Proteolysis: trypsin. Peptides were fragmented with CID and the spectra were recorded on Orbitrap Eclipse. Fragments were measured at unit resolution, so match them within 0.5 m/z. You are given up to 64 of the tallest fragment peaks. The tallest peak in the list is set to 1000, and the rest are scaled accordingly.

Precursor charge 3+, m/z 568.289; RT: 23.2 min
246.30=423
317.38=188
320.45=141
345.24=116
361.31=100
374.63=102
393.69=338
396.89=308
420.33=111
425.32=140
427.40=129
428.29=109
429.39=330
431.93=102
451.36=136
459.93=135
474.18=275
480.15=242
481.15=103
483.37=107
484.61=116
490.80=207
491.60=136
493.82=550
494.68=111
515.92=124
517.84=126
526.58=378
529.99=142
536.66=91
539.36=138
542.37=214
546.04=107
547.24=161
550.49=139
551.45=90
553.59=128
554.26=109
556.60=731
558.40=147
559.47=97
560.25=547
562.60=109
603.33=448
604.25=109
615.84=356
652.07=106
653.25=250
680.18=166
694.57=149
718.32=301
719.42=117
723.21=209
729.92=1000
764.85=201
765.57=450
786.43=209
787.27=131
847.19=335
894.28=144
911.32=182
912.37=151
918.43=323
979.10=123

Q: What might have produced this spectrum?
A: [+304.2071]-SSAGNAGMATAYAAR, probability 99%

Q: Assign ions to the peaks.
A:
* 603.33 = b11-H2O^2
* 246.30 = y2
* 526.58 = b9^2
* 480.15 = y4
* 723.21 = y7
* 490.80 = b8^2
* 764.85 = b14^2
* 911.32 = y9
* 425.32 = b7^2
* 652.07 = y6
* 481.15 = y4 isotope

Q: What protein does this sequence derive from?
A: L-serine dehydratase/L-threonine deaminase (Sds, Q8VBT2), residues 63 to 77.

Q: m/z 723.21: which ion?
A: The m/z 723.21 peak is y7, meaning the last 7 residues (ATAYAAR), charge 1+.

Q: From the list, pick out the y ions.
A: y2, y4, y6, y7 and y9.

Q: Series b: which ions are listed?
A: b7, b8, b9 and b14.